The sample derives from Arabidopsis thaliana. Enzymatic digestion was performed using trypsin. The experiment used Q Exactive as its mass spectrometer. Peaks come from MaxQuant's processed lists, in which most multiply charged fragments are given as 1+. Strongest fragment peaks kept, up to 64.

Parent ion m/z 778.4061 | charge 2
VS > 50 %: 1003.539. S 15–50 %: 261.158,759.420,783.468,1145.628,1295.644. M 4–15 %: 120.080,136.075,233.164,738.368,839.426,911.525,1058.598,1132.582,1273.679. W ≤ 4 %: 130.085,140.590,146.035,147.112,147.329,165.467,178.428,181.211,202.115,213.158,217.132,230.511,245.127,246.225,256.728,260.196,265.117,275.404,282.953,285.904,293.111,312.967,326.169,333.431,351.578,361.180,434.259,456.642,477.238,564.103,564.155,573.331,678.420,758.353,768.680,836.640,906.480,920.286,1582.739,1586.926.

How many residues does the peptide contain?
A total of 13 residues.

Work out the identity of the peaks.
1003.54 is y9, 759.42 is y7, 1295.64 is y11, 261.16 is b2, 233.16 is a2, 120.08 is F immonium, 1132.58 is y10, 136.08 is Y immonium, 260.20 is y2, 293.11 is int YE, 147.11 is y1, 434.26 is y4, 217.13 is int PF-CO, 906.48 is y8, 130.09 is y1-NH3, 326.17 is int PVE, 265.12 is int YE-CO, 245.13 is int PF

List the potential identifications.
FLYEPFPVESSLK
Posterior probability: 99%